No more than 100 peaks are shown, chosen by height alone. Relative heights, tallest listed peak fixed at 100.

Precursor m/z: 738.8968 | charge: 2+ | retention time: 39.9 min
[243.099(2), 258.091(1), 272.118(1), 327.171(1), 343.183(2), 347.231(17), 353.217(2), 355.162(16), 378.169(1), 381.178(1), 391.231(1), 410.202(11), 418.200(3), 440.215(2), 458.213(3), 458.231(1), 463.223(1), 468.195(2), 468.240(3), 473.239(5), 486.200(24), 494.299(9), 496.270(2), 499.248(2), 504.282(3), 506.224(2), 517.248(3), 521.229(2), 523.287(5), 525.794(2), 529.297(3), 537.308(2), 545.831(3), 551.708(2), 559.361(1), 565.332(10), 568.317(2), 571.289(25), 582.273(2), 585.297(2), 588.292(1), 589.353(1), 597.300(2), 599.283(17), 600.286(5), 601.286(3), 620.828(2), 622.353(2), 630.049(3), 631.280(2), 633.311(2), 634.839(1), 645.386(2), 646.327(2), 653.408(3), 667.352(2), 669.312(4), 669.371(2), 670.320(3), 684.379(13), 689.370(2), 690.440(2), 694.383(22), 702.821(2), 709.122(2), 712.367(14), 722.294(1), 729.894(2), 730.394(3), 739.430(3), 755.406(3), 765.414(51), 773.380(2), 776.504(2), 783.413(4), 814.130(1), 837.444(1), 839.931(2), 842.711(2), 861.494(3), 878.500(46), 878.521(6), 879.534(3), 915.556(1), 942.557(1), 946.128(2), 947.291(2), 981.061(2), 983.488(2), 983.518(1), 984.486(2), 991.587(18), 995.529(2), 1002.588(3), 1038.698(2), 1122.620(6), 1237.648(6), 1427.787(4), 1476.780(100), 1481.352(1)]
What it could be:
1) [-18.0106]-EKDMLLAEAFSLK 0.70
Neutral mass: 1475.779 Da
Peaks accounted for:
- a3, 327.171
- y3, 347.231
- b3, 355.162
- b4-H2O, 468.195
- b4, 486.200
- y4, 494.299
- y5, 565.332
- a5, 571.289
- b5, 599.283
- b5 iso1, 600.286
- b5 iso2, 601.286
- a6, 684.379
- y6, 694.383
- b6, 712.367
- precursor-H2O^2+, 729.894
- precursor-NH3^2+, 730.394
- y7, 765.414
- b7, 783.413
- y8, 878.500
- b9, 983.488
- b9 iso1, 984.486
- y9, 991.587
- y10, 1122.620
- y11, 1237.648
- precursor, 1476.780

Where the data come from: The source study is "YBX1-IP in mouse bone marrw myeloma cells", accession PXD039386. The specimen is from Mus musculus. The sample: material: bone marrow myeloma cells; treatment: immunoprecipitation with anti-YBX1 antibody; extract: YBX1 immunoprecipitate, in-gel trypsin digest. Digestion was done with trypsin. Instrument: Q Exactive HF; fragmentation: CID.